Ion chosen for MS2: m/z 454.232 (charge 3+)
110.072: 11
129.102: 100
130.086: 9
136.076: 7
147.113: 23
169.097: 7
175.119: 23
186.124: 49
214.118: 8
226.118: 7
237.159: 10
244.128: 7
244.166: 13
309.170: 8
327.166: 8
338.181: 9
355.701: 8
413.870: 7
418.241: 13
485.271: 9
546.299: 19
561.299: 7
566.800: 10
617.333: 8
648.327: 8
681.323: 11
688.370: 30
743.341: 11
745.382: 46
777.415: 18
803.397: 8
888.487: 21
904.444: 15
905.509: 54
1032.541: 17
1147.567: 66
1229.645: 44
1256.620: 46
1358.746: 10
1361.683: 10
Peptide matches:
1. NVDKTDAAQKDR (very high, 99%)
Modified residues: none
Calculated monoisotopic mass: 1359.6743 Da
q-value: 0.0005
Observed mass: 1359.674 Da
Residues the ladder does not order: N1-V2, K10-D11
Peak labels:
110.072: 11 (?)
129.102: 100 (?)
130.086: 9 (?)
136.076: 7 (?)
147.113: 23 (?)
169.097: 7 (?)
175.119: 23 (y1)
186.124: 49 (a2)
214.118: 8 (b2)
226.118: 7 (?)
237.159: 10 (?)
244.128: 7 (?)
244.166: 13 (?)
309.170: 8 (y5++)
327.166: 8 (?)
338.181: 9 (?)
355.701: 8 (?)
413.870: 7 (?)
418.241: 13 (y3)
485.271: 9 (?)
546.299: 19 (y4)
561.299: 7 (?)
566.800: 10 (?)
617.333: 8 (y5)
648.327: 8 (?)
681.323: 11 (?)
688.370: 30 (y6)
743.341: 11 (?)
745.382: 46 (?)
777.415: 18 (?)
803.397: 8 (y7)
888.487: 21 (?)
904.444: 15 (y8)
905.509: 54 (?)
1032.541: 17 (y9)
1147.567: 66 (y10)
1229.645: 44 (?)
1256.620: 46 (?)
1358.746: 10 (?)
1361.683: 10 (?)

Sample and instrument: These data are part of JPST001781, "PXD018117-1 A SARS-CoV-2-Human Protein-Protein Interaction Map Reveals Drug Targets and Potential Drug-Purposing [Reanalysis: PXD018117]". Digestion enzyme: trypsin. Data were collected on Q Exactive Plus.